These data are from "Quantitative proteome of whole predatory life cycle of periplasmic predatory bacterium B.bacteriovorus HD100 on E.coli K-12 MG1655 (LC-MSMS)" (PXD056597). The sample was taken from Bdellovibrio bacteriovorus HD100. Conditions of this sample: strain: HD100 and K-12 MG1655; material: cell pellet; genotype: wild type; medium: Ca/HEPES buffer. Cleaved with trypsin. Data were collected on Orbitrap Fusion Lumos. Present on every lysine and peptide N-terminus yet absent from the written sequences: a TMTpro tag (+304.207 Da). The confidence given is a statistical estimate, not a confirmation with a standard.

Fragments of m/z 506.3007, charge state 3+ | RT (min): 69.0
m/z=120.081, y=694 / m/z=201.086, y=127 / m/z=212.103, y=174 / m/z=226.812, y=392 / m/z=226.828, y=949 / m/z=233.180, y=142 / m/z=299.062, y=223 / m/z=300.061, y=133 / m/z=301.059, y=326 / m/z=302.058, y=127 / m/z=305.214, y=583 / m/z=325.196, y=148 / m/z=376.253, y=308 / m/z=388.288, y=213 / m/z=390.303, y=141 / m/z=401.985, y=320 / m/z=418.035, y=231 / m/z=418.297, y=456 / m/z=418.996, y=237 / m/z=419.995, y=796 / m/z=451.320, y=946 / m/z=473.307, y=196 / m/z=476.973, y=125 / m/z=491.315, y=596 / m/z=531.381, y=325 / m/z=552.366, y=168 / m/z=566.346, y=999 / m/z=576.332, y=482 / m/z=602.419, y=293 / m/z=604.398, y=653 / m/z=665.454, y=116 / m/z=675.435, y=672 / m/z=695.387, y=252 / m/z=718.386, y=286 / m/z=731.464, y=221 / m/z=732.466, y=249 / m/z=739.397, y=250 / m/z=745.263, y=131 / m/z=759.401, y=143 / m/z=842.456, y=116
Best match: VSIAFEDK, firm, 99%
Error: +0.6 ppm
Intensity explained: 41%
Bond coverage: 6 of 7
Protein match: Putative helicase/SNF2 family domain protein (Bd1666, Q6MMG5)
Residues: 1088-1095
Neutral mass: 1515.880 Da
Fragment assignments: y1 at 451.320 | y2 at 566.346 | y3 at 695.387 | y4 at 842.456 | b2 at 491.315 | b3 at 604.398 | b4 at 675.435 | b2-H2O at 473.307 | immonium F at 120.081 | intact tag at 305.214